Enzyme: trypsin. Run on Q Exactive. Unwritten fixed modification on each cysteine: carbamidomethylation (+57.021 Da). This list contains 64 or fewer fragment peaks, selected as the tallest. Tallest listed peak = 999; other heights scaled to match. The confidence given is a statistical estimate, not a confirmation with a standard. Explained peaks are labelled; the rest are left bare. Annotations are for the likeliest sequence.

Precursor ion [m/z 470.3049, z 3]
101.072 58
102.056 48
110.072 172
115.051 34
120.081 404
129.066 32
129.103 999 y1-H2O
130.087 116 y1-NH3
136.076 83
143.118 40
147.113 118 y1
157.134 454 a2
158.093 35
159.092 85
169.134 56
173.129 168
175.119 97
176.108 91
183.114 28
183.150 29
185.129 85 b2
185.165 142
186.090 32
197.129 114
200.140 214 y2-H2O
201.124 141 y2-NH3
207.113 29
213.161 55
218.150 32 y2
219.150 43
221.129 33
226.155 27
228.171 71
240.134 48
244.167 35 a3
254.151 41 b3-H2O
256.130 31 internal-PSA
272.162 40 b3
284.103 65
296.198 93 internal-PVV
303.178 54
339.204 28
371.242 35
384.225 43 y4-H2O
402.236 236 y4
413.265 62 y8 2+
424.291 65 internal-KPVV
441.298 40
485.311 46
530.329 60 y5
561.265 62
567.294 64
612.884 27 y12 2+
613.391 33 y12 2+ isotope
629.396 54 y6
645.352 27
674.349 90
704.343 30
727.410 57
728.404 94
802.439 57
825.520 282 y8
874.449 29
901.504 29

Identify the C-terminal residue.
It is lysine (K).

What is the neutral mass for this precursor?
1407.893 Da, which is the difference m/z − 1.00728 multiplied by 3.

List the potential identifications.
ALSLAKPVVKPSAK - 90%

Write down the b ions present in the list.
b2 and b3.

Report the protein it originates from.
Small-subunit processome Utp12 domain-containing protein (NCU08421, Q7SBY7), residues 7 to 20.

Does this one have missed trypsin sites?
None present.